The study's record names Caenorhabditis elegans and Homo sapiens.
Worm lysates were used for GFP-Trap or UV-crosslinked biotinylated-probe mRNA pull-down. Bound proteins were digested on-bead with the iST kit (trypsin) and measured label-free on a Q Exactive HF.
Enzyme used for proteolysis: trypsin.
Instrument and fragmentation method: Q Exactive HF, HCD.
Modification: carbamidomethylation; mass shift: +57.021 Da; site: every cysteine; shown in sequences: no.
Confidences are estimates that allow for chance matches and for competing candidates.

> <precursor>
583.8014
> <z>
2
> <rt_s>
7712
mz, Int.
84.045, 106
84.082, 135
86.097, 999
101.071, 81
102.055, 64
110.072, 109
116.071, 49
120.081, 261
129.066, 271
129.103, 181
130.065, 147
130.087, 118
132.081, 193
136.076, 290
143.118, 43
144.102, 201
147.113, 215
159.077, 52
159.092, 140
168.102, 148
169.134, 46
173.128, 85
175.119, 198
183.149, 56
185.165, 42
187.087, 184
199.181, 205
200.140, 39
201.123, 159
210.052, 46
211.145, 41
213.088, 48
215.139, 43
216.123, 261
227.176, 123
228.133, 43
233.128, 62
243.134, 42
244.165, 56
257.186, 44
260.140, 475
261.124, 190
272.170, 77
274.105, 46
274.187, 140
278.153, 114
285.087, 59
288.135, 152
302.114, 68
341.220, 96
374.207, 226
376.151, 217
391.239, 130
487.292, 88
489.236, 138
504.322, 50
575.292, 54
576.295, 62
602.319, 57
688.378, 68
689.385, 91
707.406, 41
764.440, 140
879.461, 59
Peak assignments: 147.113 y1 | 278.153 y2 | 391.239 y3 | 504.322 y4 | 764.440 y6 | 879.461 y7 | 288.135 b2 | 129.103 y1-H2O | 130.087 y1-NH3 | 261.124 y2-NH3 | 374.207 y3-NH3 | 487.292 y4-NH3 | 260.140 a2 | 575.292 precursor-NH3^2 | 199.181 internal II-CO | 213.088 internal DP | 227.176 internal II | 302.114 internal WD | 376.151 internal DPY | 489.236 internal DPYI | 84.082 immonium K-NH3 | 86.097 immonium L/I | 136.076 immonium Y | 159.092 immonium W
Peptide matches: {"TWDPYIIMK": "99%"}
Formula: C56H83N11O14S; Monoisotopic mass: 1165.5842 Da; Precursor mass error: +3.5 ppm; Bonds covered: 6 of 8; Species: Caenorhabditis elegans; Order not fixed by the main ion series: T1-W2, P4-Y5